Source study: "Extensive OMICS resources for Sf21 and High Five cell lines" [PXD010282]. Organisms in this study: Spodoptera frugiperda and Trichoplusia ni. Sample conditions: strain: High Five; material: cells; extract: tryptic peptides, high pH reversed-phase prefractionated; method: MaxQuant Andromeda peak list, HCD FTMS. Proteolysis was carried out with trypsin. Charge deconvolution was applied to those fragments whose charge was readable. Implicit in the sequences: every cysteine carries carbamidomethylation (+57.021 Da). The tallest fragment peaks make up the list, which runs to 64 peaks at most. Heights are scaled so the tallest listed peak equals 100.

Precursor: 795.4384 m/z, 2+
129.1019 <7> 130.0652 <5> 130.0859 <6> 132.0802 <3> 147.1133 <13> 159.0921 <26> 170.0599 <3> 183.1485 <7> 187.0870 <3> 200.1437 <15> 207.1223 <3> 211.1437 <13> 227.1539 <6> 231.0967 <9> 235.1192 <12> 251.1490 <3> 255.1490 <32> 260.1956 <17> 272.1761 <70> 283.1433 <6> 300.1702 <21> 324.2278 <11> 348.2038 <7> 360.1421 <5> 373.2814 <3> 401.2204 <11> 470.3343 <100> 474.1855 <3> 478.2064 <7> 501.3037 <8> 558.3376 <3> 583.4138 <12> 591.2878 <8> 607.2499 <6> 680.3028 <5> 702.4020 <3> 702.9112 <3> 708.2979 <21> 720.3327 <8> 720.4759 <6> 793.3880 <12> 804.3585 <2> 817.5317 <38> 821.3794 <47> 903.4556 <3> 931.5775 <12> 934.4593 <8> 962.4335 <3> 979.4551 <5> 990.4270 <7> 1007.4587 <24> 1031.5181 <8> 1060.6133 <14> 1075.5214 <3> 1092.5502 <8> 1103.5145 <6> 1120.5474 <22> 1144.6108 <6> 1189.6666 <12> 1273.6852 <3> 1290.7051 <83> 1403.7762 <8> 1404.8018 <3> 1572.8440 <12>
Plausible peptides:
  WLTEENPHIPLLK (highly likely)
  WLTEENPHIPLIK (less likely)
Leucine and isoleucine cannot be told apart here.
Chemical formula: C75H116N18O20
Calculated monoisotopic mass: 1588.8613 Da
Stretches of unproven order: none
Labelled peaks (first sequence): {"470.3343": "y(4)", "1290.7051": "y(11)", "272.1761": "a(2)", "817.5317": "y(7)", "159.0921": "W immonium", "1007.4587": "b(8)", "1120.5474": "b(9)", "300.1702": "b(2)", "260.1956": "y(2)", "1060.6133": "y(9)", "147.1133": "y(1)", "211.1437": "internal IP", "235.1192": "internal PH", "1189.6666": "y(10)", "931.5775": "y(8)", "583.4138": "y(5)", "324.2278": "internal IPL", "401.2204": "b(3)", "231.0967": "internal TE", "1092.5502": "a(9)", "1403.7762": "y(12)", "183.1485": "internal IP-CO", "990.4270": "b(8)-NH3", "478.2064": "internal ENPH", "129.1019": "y(1)-H2O", "348.2038": "internal PHI", "720.4759": "y(6)", "130.0859": "y(1)-NH3", "1103.5145": "b(9)-NH3", "360.1421": "internal TEE", "1273.6852": "y(11)-NH3", "251.1490": "internal HI", "558.3376": "internal PHIPL", "207.1223": "internal PH-CO", "373.2814": "y(3)", "474.1855": "internal TEEN", "702.4020": "y(12) 2+"}